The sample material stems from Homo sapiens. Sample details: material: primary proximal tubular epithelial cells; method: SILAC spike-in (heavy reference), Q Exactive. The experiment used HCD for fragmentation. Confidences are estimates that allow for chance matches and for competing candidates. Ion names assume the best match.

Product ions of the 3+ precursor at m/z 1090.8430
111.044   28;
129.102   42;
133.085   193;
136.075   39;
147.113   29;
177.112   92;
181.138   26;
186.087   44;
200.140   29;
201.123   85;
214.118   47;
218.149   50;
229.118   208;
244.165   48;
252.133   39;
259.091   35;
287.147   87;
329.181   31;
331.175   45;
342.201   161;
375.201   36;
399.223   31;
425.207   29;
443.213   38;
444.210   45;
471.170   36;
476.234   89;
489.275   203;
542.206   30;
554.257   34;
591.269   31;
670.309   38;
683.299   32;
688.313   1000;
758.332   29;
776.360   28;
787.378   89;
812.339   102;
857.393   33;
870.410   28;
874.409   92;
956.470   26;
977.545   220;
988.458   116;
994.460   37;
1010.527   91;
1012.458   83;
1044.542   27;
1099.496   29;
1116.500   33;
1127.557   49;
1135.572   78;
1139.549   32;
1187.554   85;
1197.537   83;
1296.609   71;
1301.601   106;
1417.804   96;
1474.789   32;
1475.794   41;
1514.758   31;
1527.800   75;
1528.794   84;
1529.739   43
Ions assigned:
- y1-H2O, 129.102
- y1, 147.113
- internal GQ, 186.087
- y2-H2O, 200.140
- y2-NH3, 201.123
- b3(2+), 214.118
- y2, 218.149
- internal VE, 229.118
- internal EE, 259.091
- y3-H2O, 329.181
- internal QVTD, 444.210
- internal PDEE, 471.170
- y4, 476.234
- internal PDEEA, 542.206
- y5, 591.269
- y6-H2O, 670.309
- y6, 688.313
- y7, 787.378
- y8-NH3, 857.393
- y16-NH3(2+), 870.410
- y8, 874.409
- y9, 988.458
- y10-NH3, 1099.496
- y10, 1116.500
- y11, 1187.554
- y12, 1301.601
Peptide matches:
1. (+42.01)-QKQEEESLGQVTDQVEVNAQNSVPDEEAK | 90%
PTMs: acetylation on the N-terminus | Elemental formula: C134H216N38O57 | Protein match: Caldesmon (CALD1, Q05682) | Position in protein: 52-80 | Protein's organism: Homo sapiens | Precursor neutral mass: 3269.507 Da